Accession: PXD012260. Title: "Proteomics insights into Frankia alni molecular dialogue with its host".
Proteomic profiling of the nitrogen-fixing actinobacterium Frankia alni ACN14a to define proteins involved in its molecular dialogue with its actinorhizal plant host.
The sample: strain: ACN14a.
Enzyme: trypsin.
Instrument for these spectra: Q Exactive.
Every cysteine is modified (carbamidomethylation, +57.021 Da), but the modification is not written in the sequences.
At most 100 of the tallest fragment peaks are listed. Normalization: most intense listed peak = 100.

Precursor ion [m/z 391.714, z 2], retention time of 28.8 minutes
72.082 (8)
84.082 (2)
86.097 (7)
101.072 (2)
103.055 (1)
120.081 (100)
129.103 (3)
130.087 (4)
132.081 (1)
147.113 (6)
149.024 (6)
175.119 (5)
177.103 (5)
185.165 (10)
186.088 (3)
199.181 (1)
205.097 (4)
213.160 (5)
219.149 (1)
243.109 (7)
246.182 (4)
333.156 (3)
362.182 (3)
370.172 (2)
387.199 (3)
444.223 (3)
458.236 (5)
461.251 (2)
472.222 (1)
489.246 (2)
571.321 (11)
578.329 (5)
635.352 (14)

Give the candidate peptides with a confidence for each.
#1 FGGQFVK (98%)

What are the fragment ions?
72.082 [imm V]; 84.082 [imm K-NH3]; 101.072 [imm Q]; 120.081 [imm F]; 129.103 [y1-H2O]; 130.087 [y1-NH3]; 147.113 [y1]; 177.103 [a2]; 186.088 [int. GQ]; 205.097 [b2]; 243.109 [int. GGQ]; 246.182 [y2]; 333.156 [int. GQF]; 578.329 [y5]; 635.352 [y6]

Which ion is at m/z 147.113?
The peak at m/z 147.113 is assigned to y1, which represents the last residue (K), charge 1+.